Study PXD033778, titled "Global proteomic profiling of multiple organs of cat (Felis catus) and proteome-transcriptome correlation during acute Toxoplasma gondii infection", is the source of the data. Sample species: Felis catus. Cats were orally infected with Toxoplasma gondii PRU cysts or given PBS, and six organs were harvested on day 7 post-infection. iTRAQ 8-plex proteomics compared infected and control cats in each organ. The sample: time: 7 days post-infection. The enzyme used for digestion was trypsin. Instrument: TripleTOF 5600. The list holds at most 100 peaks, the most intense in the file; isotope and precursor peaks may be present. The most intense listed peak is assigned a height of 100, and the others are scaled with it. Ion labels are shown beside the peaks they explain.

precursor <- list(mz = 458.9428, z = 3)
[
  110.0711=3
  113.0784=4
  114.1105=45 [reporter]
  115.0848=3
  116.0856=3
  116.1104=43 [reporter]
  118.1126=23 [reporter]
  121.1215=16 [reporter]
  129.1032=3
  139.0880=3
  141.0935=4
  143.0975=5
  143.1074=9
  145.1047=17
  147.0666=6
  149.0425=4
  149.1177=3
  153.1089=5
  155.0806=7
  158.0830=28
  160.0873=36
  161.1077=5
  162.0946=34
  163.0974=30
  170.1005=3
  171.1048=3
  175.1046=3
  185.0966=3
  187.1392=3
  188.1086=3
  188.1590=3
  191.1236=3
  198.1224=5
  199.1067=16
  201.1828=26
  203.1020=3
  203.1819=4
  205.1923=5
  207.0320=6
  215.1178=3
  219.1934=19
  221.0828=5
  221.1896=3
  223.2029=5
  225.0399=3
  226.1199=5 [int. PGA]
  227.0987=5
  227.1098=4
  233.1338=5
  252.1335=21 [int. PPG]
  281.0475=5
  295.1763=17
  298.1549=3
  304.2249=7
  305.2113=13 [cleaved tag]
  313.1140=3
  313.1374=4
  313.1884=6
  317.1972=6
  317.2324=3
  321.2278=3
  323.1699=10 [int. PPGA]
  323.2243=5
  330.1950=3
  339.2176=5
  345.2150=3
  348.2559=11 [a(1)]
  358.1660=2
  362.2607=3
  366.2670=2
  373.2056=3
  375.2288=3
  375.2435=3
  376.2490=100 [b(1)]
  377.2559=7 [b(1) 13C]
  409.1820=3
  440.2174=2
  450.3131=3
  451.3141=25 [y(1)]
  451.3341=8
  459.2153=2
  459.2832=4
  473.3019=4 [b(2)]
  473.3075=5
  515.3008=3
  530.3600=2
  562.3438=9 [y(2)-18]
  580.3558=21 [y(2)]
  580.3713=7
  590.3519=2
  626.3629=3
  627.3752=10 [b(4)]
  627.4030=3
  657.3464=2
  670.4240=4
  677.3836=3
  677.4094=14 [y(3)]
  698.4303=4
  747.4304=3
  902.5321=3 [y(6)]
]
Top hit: (+304.21)-APPGAPEK(+304.21), 99%
Mods: an iTRAQ 8-plex tag on the N-terminus and an iTRAQ 8-plex tag on K8
Chemical formula: C48[13C]14H103N15[15N]2O17
Mass error: -4.5 ppm
Share of listed intensity explained: 43%
Backbone bonds with an ion: 6 of 7
Protein: Synaptophysin (SYP, A0ABI7W542)
Position in protein: 294-301
Measured neutral mass: 1373.807 Da